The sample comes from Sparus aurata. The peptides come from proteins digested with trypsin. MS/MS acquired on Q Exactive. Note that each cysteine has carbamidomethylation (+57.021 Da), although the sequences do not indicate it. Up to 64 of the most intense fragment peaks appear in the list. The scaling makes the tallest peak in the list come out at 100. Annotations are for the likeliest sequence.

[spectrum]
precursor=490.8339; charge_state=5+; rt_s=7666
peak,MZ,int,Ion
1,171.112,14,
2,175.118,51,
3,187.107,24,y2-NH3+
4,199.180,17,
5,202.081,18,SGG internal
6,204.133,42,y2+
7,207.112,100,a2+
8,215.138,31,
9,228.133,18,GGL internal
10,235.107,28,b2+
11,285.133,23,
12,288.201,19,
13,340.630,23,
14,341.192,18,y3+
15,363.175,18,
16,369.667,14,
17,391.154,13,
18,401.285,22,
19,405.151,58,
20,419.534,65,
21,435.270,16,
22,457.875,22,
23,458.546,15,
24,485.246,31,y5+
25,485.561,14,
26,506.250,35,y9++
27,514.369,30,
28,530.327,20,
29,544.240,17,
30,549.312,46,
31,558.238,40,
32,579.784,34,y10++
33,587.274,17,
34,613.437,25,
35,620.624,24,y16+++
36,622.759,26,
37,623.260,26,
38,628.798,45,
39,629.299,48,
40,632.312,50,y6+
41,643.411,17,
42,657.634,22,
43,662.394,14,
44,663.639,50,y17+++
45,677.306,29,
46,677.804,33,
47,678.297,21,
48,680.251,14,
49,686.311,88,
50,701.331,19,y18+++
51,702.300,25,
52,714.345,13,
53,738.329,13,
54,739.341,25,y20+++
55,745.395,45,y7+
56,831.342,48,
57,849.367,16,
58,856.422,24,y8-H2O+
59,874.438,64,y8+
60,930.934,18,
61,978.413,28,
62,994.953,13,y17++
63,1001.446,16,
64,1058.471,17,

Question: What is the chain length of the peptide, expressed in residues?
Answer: The peptide is 22 residues long.

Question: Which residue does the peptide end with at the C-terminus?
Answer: Lysine (K)

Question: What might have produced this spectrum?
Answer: FSGGLEDVSREDFHELFSGHGK
Chance of being right: 0.99